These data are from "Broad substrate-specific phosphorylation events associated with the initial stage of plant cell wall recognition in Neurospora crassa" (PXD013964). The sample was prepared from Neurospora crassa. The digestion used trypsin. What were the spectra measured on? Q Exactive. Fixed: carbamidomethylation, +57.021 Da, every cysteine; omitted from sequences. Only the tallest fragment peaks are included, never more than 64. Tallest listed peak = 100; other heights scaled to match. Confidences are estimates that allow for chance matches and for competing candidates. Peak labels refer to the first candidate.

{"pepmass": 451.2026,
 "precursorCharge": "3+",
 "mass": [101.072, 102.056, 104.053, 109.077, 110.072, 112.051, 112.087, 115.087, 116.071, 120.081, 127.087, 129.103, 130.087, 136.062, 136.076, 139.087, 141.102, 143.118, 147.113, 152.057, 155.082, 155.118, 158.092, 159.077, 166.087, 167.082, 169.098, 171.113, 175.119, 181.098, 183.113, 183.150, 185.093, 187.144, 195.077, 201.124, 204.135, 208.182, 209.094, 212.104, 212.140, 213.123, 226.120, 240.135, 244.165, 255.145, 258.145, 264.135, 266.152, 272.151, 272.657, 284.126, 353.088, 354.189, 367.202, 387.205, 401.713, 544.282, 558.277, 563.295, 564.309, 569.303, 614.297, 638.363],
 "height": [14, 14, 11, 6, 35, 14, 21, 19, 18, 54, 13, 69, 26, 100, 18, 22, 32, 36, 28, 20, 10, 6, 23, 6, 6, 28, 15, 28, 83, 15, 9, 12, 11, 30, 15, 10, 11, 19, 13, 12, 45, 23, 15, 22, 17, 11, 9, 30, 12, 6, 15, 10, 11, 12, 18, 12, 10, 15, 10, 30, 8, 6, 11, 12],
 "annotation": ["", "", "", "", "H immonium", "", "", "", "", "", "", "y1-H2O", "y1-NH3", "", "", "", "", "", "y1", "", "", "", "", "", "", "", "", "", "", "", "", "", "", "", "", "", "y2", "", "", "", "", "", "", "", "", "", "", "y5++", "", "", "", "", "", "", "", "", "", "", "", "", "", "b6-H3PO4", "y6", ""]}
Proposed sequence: T[+79.9663]LSVDAASDAHGK
Estimated probability: 0.35
Also possible: TLS[+79.9663]VDAASDAHGK (0.30)
Precursor neutral mass: 1350.586 Da